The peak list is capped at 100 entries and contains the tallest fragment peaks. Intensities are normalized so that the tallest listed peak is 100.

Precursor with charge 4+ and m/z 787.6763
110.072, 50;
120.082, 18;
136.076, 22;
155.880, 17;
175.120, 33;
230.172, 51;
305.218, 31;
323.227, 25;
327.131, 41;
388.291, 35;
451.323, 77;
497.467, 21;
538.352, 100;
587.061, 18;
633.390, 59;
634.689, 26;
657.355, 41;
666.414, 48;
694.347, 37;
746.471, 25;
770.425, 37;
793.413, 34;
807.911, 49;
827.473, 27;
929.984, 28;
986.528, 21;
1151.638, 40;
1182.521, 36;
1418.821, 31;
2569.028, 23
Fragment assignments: {"y1+": 451.323, "y2+": 538.352, "y3+": 666.414, "b3+": 694.347, "b4+": 793.413, "b8+": 1182.521, "b9++": 807.911, "b11++": 929.984, "b12++": 986.528, "y10-H2O+": 1418.821, "int PND": 327.131, "Imm-F": 120.082, "tag ion": 305.218}
Best match: [TMTpro]-MEEVC[Carbamidomethyl]GGDK[TMTpro]PFLAPNDLQSK[TMTpro]
How sure: very likely
Precursor error: +6.3 ppm
Matched intensity: 50%
Bond coverage: 9 of 19
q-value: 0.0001
Source protein: Atlastin-1 (Atl1, Q8BH66)
Residues: 371-390
Species: Mus musculus
Order not fixed by the main ion series: M1-E3, C5-D8, P10-F11, A13-L17

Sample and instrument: organism=Mus musculus. Experimental condition: material: medial prefrontal cortex. For digestion, trypsin was used. Instrument = Orbitrap Fusion Lumos.